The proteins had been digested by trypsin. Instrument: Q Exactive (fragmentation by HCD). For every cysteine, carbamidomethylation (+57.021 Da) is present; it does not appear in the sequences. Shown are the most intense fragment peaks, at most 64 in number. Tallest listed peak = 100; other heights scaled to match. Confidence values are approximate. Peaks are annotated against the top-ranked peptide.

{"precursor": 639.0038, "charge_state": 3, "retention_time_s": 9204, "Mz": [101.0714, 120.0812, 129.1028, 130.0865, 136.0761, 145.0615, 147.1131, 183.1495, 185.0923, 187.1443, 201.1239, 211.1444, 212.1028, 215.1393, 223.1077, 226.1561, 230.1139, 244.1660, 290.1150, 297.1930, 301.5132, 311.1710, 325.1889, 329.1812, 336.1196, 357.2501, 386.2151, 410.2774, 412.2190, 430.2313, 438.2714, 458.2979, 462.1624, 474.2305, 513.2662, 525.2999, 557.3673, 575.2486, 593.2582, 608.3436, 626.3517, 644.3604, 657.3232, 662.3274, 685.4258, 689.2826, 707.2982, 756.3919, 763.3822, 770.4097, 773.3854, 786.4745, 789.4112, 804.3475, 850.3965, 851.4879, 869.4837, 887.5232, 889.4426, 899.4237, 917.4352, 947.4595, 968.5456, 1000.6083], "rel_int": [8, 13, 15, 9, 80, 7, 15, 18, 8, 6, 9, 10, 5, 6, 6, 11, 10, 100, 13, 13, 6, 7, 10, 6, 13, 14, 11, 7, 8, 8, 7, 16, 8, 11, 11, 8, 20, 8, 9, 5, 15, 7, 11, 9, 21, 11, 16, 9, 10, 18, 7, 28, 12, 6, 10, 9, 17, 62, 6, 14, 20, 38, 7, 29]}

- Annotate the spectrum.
  386.2151 = y(3) +PNR | 662.3274 = y(5) +FE | 947.4595 = y(8) +PST | 474.2305 = y(8)++ | 211.1444 = b(2) +LP | 657.3232 = b(6) | 770.4097 = b(7) +I | 869.4837 = b(8) +V | 968.5456 = b(9) +V | 183.1495 = a(2) | 120.0812 = Imm-F | 136.0761 = Imm-Y

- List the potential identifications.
  LPPGEYIVVPSTFEPNR (secure)
Likely also present: GSYGDLGGPIITTQVTIPK/3 at m/z 639.68, with 145.0615 = b(2) | 147.1131 = y(1) | 244.1660 = y(2) | 357.2501 = y(3) | 458.2979 = y(4) | 557.3673 = y(5) | 593.2582 = b(6) | 685.4258 = y(6) | 707.2982 = b(8) | 786.4745 = y(7) | 887.5232 = y(8) | 917.4352 = b(10) | 1000.6083 = y(9)